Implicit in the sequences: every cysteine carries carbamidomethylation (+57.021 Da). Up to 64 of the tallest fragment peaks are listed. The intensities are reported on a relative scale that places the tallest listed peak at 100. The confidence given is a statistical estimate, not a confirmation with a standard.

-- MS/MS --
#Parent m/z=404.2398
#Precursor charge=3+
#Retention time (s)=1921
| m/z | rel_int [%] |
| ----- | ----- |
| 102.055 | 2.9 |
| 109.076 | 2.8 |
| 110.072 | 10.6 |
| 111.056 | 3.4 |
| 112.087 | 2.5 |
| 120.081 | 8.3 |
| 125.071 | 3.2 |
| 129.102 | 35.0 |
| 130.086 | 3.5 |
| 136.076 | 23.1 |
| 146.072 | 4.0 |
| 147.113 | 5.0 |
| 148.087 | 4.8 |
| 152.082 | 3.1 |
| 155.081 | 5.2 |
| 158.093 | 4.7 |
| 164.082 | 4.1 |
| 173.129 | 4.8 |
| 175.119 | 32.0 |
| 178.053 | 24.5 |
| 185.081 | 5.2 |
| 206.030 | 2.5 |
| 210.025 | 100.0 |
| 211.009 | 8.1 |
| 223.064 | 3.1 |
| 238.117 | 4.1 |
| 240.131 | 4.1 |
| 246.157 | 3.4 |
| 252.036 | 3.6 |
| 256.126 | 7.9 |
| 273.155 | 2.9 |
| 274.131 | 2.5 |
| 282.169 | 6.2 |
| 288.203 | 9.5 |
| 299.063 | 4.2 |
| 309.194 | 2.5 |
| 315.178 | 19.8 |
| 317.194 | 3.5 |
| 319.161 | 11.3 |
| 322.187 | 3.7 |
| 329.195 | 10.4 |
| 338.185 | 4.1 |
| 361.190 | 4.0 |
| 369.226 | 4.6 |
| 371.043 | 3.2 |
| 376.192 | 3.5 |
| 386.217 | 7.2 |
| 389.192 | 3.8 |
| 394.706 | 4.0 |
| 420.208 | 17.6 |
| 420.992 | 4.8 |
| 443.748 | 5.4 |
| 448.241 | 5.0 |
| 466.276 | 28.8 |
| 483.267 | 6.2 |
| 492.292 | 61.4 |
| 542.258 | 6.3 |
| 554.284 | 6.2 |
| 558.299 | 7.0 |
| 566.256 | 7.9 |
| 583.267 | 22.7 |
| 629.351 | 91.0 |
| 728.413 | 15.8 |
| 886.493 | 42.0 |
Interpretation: KVPGTVHFVAR (0.99)
Precursor mass error: -0.5 ppm
Explained intensity: 40%
Backbone bonds with an ion: 6 of 10
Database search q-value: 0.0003
Source protein: Thioredoxin domain-containing protein (CHLRE_02g104350v5, A0A2K3E2I4)
Taxon: Chlamydomonas reinhardtii
Residues whose order the peaks leave open: K1-P3, G4-T5, F8-V9
Ions assigned: 175.12: y1, 246.16: y2, 492.29: y4, 629.35: y5, 315.18: y5²⁺, 728.41: y6, 886.49: y8, 443.75: y8²⁺, 158.09: y1-NH3, 483.27: y9-H2O²⁺, 338.19: TVH internal, 110.07: immonium H, 112.09: immonium R-NH3, 120.08: immonium F

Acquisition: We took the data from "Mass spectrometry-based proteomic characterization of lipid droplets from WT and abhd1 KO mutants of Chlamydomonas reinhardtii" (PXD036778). The sample was taken from Chlamydomonas reinhardtii. Recorded for this sample: material: isolated lipid droplets; treatment: nitrogen starvation; genotype: abhd1-1 knockout. Protein digestion was performed with trypsin. What were the spectra measured on? Q Exactive HF.